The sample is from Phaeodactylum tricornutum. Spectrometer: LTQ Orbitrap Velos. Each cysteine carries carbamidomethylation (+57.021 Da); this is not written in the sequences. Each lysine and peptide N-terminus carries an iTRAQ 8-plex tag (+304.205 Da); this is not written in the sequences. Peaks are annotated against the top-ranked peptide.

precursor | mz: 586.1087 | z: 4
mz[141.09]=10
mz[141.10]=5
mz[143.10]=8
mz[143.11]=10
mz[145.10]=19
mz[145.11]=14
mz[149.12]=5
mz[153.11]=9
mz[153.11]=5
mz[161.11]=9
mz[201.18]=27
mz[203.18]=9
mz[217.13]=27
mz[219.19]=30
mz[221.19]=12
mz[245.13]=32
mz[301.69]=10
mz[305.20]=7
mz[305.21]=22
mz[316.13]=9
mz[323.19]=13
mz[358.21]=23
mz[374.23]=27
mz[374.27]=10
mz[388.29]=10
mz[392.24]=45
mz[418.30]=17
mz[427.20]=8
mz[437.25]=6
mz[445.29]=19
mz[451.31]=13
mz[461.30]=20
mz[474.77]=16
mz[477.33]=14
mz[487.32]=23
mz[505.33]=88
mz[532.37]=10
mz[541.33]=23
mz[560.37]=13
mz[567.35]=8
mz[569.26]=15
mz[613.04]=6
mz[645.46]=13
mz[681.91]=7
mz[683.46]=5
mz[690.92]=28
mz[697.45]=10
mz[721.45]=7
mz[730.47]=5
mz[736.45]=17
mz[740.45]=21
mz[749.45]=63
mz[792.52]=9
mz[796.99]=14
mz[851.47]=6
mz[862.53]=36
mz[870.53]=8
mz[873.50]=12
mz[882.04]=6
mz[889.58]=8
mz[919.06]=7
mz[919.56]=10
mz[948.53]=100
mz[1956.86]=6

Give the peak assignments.
| m/z | ion |
|---|---|
| 217.13 | internal-PF-CO |
| 245.13 | internal-PF |
| 305.21 | tag ion |
| 358.21 | internal-IPF |
| 392.24 | b1 |
| 474.77 | y6++ |
| 477.33 | a2 |
| 487.32 | b2-H2O |
| 505.33 | b2 |
| 532.37 | internal-VK |
| 613.04 | y11+++ |
| 645.46 | internal-LVK |
| 681.91 | y7-H2O++ |
| 690.92 | y7++ |
| 697.45 | b7++ |
| 721.45 | a4 |
| 736.45 | y4 |
| 740.45 | y8++ |
| 749.45 | b4 |
| 792.52 | internal-FLVK |
| 796.99 | y9++ |
| 851.47 | y5 |
| 862.53 | b5 |
| 870.53 | y10++ |
| 873.50 | internal-PDKLD |
| 889.58 | internal-PFLVK |
| 919.06 | y11++ |
| 919.56 | y11++ 13C |
| 948.53 | y6 |

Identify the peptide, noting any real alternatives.
SIPFLVKPDKLDG
Confidence: confident, 99%